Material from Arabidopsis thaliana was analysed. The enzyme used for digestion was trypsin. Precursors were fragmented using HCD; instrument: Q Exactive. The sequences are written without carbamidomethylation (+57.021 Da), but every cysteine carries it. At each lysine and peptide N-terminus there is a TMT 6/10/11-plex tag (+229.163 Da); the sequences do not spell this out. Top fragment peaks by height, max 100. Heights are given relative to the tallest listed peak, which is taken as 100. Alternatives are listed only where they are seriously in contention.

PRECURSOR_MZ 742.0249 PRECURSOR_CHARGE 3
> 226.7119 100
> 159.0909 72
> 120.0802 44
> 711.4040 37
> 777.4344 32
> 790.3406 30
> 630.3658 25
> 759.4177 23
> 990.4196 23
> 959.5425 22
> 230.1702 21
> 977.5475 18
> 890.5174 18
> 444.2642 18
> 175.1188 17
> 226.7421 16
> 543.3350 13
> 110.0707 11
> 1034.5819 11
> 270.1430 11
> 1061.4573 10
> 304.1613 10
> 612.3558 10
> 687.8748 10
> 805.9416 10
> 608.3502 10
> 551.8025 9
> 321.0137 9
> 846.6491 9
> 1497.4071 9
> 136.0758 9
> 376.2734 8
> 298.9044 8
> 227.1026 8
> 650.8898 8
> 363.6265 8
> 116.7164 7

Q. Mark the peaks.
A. 175.1188: y1 +R; 304.1613: y2 +E; 790.3406: y6; 990.4196: y8 +AE; 1061.4573: y9 +A; 444.2642: b2 +DV; 543.3350: b3 +V; 630.3658: b4 +S; 777.4344: b5 +F; 890.5174: b6 +L; 977.5475: b7 +S; 612.3558: b4-H2O; 759.4177: b5-H2O; 959.5425: b7-H2O; 227.1026: internal-EP; 120.0802: imm. F; 159.0909: imm. W; 230.1702: tag ion

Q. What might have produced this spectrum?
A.
- DVVSFLSWAAEPEMEER, probability 0.99

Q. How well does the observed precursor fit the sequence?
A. The calculated value is m/z 742.0313, and the resulting error is -8.6 ppm.

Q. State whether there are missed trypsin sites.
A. Missed cleavages: none.